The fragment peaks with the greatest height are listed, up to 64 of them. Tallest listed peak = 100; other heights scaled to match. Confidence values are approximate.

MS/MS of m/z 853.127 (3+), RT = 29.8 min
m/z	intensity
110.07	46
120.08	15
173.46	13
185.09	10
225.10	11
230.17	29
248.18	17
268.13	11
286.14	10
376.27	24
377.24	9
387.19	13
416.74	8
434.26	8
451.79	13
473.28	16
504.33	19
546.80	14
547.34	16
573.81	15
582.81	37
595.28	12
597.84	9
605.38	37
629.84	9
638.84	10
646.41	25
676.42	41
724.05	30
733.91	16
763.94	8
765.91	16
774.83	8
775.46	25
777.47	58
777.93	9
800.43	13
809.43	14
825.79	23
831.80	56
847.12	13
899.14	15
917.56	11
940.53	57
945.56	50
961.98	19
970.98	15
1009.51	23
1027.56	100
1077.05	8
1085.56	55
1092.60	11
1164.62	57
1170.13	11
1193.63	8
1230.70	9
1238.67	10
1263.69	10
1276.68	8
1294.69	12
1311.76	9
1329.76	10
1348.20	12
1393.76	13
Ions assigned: 376.27: y(1) +K[TMT6plex], 504.33: y(2) +Q, 605.38: y(3) +T, 676.42: y(4) +A, 777.47: y(5) +T, 940.53: y(6) +Y, 1027.56: y(7) +S, 1164.62: y(8) +H, 582.81: y(8)^2, 1263.69: y(9) +V, 377.24: b(1) +[TMT6plex]-F, 434.26: b(2) +G, 547.34: b(3) +I, 646.41: b(4) +V, 775.46: b(5) +E, 945.56: b(7) +GL, 1092.60: b(8) +M[Oxidation], 1193.63: b(9) +T, 1294.69: b(10) +T, 1393.76: b(11) +V, 765.91: b(12)^2 +H, 809.43: b(13)^2 +S, 573.81: y(8)-H2O^2, 1230.70: b(10)-CH4SO, 1276.68: b(10)-H2O, 1329.76: b(11)-CH4SO, 800.43: b(13)-H2O^2, 917.56: a(7), 831.80: precursor-CH4SO^3, 847.12: precursor-H2O^3, 225.10: internal HS, 268.13: internal VEG-H2O, 286.14: internal VEG, 110.07: imm H, 120.08: imm F, 230.17: whole tag
Best hit: [TMT6plex]-FGIVEGLM[Oxidation]TTVHSYTATQK[TMT6plex] (confidence 99%)
PTMs: a TMT 6/10/11-plex tag on the N-terminus, oxidation on M8 and a TMT 6/10/11-plex tag on K19
Chemical formula: C109[13C]8H187N25[15N]2O34S
Monoisotopic mass: 2556.3664 Da
Bond coverage: 17 of 18
Protein match: Glyceraldehyde-3-phosphate dehydrogenase (CTHT_0004880, G0RXZ8)
Location: 167-185
Neutral mass: 2556.359 Da

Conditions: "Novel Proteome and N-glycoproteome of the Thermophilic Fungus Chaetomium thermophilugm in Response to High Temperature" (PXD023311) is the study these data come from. In terms of species, the sample is from Thermochaetoides thermophila. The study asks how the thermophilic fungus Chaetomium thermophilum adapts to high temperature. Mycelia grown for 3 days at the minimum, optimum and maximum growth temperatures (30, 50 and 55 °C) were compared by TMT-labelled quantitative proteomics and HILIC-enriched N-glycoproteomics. Conditions of this sample: strain: CGMCC 3.17990; material: mycelium; medium: CCM medium; time: 3 days growth; temperature: 30, 50 and 55 °C mixed in one TMT set; fraction: 16. Enzymatic digestion was performed using trypsin. Acquisition details: instrument Q Exactive Plus, fragmentation HCD.